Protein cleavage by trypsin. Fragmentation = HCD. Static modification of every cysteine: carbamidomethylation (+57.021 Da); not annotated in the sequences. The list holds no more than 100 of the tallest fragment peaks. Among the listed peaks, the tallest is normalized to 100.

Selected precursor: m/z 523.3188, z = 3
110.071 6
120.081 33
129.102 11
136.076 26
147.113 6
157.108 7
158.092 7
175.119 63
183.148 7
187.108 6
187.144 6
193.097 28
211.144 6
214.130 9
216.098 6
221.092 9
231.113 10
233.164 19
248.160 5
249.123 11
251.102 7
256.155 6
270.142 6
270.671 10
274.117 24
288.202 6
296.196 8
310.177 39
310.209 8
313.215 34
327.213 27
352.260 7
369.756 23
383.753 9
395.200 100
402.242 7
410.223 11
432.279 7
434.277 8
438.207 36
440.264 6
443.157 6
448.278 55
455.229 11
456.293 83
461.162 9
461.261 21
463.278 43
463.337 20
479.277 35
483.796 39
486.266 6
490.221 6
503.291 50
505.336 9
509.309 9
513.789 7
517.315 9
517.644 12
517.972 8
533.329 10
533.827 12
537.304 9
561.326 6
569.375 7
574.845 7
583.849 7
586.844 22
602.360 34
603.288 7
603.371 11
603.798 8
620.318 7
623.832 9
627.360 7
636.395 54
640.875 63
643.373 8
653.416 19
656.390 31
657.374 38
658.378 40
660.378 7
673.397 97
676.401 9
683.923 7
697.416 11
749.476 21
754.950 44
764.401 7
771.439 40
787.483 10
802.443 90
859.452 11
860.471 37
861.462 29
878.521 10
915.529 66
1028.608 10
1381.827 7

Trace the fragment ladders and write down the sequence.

Precursor m/z 523.3188, charge 3+, neutral mass 1566.935 Da.

y ladder, read from the C-terminal end, beginning with water plus a proton (19.018):
y1 175.119: +156.101 = R
y2 288.202: +113.083 = L/I
y3 402.242: +114.040 = N
y4 503.291: +101.049 = T
y5 602.360: +99.069 = V
y6 673.397: +71.037 = A
y7 802.443: +129.046 = E
y8 915.529: +113.086 = L/I
y9 1028.608: +113.079 = L/I
How far from the last y ion to MH+? 539.33 = a stretch of undetermined residues

So far the sequence reads {539.33}LLEAVTNLR, with masses in place of the unread parts. L = Leu or Ile.

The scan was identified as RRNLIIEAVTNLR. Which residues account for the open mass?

539.33 Da is RRNL, whose residues add up to 539.329.
The whole peptide comes to 1566.932 Da, against 1566.935 measured.

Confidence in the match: secure, 99%
Assignments: 175.119: y1; 288.202: y2; 402.242: y3; 503.291: y4; 602.360: y5; 673.397: y6; 802.443: y7; 915.529: y8; 1028.608: y9; 157.108: b2++; 214.130: b3++; 270.671: b4++; 653.416: b5; 327.213: b5++; 383.753: b6++; 448.278: b7++; 483.796: b8++; 533.329: b9++; 583.849: b10++; 640.875: b11++; 697.416: b12++; 158.092: y1-NH3; 486.266: y4-NH3; 410.223: b3-NH3; 636.395: b5-NH3; 749.476: b6-NH3; 878.521: b7-NH3; 574.845: b10-H2O++; 517.315: precursor-H2O+++; 517.644: precursor-NH3+++; 216.098: internal TN; 533.827: b9++ iso1